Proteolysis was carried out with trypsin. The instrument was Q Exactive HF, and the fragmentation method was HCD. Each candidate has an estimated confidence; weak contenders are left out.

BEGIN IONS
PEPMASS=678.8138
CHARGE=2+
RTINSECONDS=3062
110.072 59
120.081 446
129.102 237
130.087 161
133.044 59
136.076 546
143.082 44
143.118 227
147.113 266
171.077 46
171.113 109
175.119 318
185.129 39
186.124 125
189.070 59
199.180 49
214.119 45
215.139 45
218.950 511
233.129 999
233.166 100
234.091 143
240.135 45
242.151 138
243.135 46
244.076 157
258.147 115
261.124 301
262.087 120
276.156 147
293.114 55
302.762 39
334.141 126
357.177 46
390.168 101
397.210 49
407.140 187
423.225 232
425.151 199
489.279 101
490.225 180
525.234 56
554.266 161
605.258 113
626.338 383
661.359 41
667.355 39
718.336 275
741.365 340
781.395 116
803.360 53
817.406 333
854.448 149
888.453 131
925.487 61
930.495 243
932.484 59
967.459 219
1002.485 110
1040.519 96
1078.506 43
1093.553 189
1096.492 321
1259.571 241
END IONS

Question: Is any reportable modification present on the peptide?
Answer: None.

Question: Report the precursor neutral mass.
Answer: With 1.00728 as the proton mass, (m/z − 1.00728) × 2 = 1355.613 Da.

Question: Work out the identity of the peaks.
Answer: a2 (233.129), immonium Y (136.076), immonium F (120.081), b2 (261.124), y1 (147.113), y10 (1259.571), y1-H2O (129.102), y3 (423.225), y8 (967.459), y1-NH3 (130.087), y4 (554.266), y2 (276.156), y6 (781.395), y2-H2O (258.147), b3 (390.168), internal YE (293.114), b7 (803.360), internal ENL (357.177), y5 (667.355)

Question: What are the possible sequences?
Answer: {"PYEGENLMFEK": 0.99}

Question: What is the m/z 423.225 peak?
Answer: m/z 423.225 corresponds to y3, i.e. the last 3 residues (FEK), charge 1+.

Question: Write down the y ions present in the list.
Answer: y1, y2, y3, y4, y5, y6, y8 and y10.